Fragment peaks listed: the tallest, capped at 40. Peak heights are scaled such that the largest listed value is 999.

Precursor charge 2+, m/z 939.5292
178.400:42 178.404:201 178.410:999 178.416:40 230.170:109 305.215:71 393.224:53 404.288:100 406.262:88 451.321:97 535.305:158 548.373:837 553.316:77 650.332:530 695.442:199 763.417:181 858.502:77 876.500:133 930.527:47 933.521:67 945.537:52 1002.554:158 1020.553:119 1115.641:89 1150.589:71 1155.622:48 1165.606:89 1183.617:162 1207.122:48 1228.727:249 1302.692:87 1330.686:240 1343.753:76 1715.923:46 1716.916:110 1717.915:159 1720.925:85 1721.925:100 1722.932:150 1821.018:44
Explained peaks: whole tag (305.22), b1 (406.26), y1 (451.32), b2 (535.31), y2 (548.37), b3 (650.33), y3 (695.44), b4 (763.42), y4 (858.50), b5 (876.50), precursor-H2O²⁺ (930.53), b6 (933.52), y5 (945.54), y6 (1002.55), b7 (1020.55), y7 (1115.64), a8 (1155.62), b8-H2O (1165.61), b8 (1183.62), y8 (1228.73), a9 (1302.69), b9 (1330.69), y9 (1343.75)
Proposed peptide: [+304.2071]-TEN[+0.9840]LLGSYFPK[+304.2071]
How sure: 99%
Competing matches: n/a
Modifications: a TMTpro tag on the N-terminus, deamidation on N3 and a TMTpro tag on K11
Formula: C75[13C]14H138N14[15N]4O25
Monoisotopic mass: 1877.0432 Da
Precursor error: +0.4 ppm
Cleavages seen: 10 of 10
Protein match: Proteasome activator complex subunit 1 (PSME1, Q06323)
Position in protein: 25-35
Measured neutral mass: 1877.044 Da
Order not shown by the fragments: none

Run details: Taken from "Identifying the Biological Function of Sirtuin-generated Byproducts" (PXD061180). Species sampled: Homo sapiens. Experimental condition: strain: HCT116; material: cell lysate; extract: soluble fraction after 48-58 °C heat gradient; multiplexed treatments: water control, O-acetyl-ADP-ribose, ADP-ribose, nicotinamide, NAD, AMP (1 mM each). Digestion enzyme: trypsin. Instrument and fragmentation method: Orbitrap Fusion Lumos, HCD.